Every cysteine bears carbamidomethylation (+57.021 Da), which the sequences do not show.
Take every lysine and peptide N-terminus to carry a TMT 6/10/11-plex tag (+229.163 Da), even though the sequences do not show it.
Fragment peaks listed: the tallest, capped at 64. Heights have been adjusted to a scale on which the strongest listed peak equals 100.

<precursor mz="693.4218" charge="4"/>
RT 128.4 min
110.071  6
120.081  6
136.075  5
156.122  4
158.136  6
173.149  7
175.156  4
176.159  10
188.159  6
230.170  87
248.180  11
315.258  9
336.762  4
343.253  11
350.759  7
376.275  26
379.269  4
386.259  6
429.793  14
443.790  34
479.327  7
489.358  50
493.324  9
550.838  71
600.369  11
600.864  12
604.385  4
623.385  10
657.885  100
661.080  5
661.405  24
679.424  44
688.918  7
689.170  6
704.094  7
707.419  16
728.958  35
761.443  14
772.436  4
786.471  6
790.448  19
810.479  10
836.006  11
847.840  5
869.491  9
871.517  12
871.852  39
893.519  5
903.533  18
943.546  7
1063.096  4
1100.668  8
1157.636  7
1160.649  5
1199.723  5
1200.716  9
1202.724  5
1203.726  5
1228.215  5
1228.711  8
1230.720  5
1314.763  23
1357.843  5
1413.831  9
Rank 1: IKGEVDVDVPKLEGDLK
Conf.: 0.99
Other candidates: none close
Molecular formula: C114[13C]16H220N24[15N]4O36; Precursor error: -3.0 ppm; Bond coverage: 15 of 16; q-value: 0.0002; Source protein: AHNAK nucleoprotein (Ahnak, E9Q616); Location: 2384-2400; Organism: Mus musculus; Precursor neutral mass: 2769.658 Da; Stretches of unproven order: P10-K11
Assignments: b8++ at 657.885; whole tag at 230.170; b6++ at 550.838; y2+ at 489.358; y8++ at 679.424; y9++ at 728.958; b4++ at 443.790; y1+ at 376.275; y4+ at 661.405; b8+ at 1314.763; y5+ at 790.448; y6+ at 903.533; b9++ at 707.419; b15+++ at 761.443; b1+ at 343.253; y11++ at 836.006; b7++ at 600.369; b11+++ at 623.385; int. PKLEGD at 869.491; b9+ at 1413.831; b5++ at 493.324; a1+ at 315.258; b6+ at 1100.668; b2++ at 350.759; b13+++ at 704.094; precursor-H2O++++ at 688.918; y10++ at 786.471; precursor-NH3++++ at 689.170; y12++ at 893.519; y8+ at 1357.843; b12+++ at 661.080; y3+ at 604.385; y5-H2O+ at 772.436; b3++ at 379.269

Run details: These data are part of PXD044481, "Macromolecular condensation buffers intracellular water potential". Sample species: Mus musculus. Recorded for this sample: material: primary lung fibroblasts; tmt channels: control, hypoosmotic, hyperosmotic, low temperature, high temperature (duplicates) mixed in one run. The proteins underwent trypsin digestion. Acquisition: HCD on Q Exactive.